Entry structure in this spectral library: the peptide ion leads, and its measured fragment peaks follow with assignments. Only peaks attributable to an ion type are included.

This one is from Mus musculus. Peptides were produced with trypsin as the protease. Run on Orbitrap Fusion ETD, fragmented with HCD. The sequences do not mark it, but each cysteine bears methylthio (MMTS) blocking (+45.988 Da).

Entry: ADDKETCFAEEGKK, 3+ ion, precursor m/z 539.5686
120.080[100] = immonium F
129.101[86] = y1-18
130.085[18] = y1-17
147.112[32] = y1
159.075[10] = a2
186.123[32] = internal-GK
187.070[10] = b2
201.086[9] = internal-AE
275.206[10] = y2
332.228[23] = y3
430.191[8] = b4
443.257[14] = y4-18
461.271[31] = y4
541.227[8] = b5-18
572.303[21] = y5-18
590.312[51] = y5
642.266[12] = b6-18
660.281[20] = b6
661.348[70] = y6
791.268[13] = b7-18
808.417[28] = y7
809.277[34] = b7
956.349[13] = b8
1058.457[13] = y9
1187.502[11] = y10
Assignment confidence: high